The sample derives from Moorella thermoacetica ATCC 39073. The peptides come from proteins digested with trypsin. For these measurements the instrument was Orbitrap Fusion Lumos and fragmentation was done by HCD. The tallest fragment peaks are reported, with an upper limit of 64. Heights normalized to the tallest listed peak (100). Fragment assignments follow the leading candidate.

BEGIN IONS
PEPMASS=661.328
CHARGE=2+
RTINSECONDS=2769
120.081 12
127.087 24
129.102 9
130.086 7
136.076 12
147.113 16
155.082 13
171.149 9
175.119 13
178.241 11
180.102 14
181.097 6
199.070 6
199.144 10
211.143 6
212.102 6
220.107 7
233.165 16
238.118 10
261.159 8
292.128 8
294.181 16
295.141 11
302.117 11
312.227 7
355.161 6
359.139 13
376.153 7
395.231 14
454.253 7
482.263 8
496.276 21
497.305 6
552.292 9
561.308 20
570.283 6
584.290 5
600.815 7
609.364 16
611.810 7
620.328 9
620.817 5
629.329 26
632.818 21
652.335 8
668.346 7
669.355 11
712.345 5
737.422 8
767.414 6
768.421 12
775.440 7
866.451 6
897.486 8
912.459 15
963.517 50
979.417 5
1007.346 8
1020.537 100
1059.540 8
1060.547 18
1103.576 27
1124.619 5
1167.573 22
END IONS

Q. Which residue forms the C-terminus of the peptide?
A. That is lysine (K).

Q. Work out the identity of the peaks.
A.
| m/z | ion |
|---|---|
| 147.113 | y1+ +K |
| 294.181 | y2+ +F |
| 395.231 | y3+ +T |
| 496.276 | y4+ +T |
| 609.364 | y5+ +L |
| 737.422 | y6+ +Q |
| 963.517 | y8+ +PE |
| 482.263 | y8++ |
| 1020.537 | y9+ +G |
| 1167.573 | y10+ +M[Oxidation] |
| 584.290 | y10++ |
| 632.818 | y11++ +P |
| 155.082 | b2+ +GP |
| 302.117 | b3+ +M[Oxidation] |
| 359.139 | b4+ +G |
| 129.102 | y1-H2O+ |
| 130.086 | y1-NH3+ |
| 1103.576 | y10-CH4SO+ |
| 552.292 | y10-CH4SO++ |
| 600.815 | y11-CH4SO++ |
| 238.118 | b3-CH4SO+ |
| 295.141 | b4-CH4SO+ |
| 127.087 | a2+ |
| 629.329 | p-CH4SO++ |
| 355.161 | int. PEQ |
| 120.081 | Imm-F |

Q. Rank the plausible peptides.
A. GPM[Oxidation]GPEQLTTFK (0.99)

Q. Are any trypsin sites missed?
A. Zero.

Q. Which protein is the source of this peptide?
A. Gamma-glutamyl phosphate reductase (proA, Q2RKZ6), residues 396 to 407 (other genes whose proteins hold it: 1).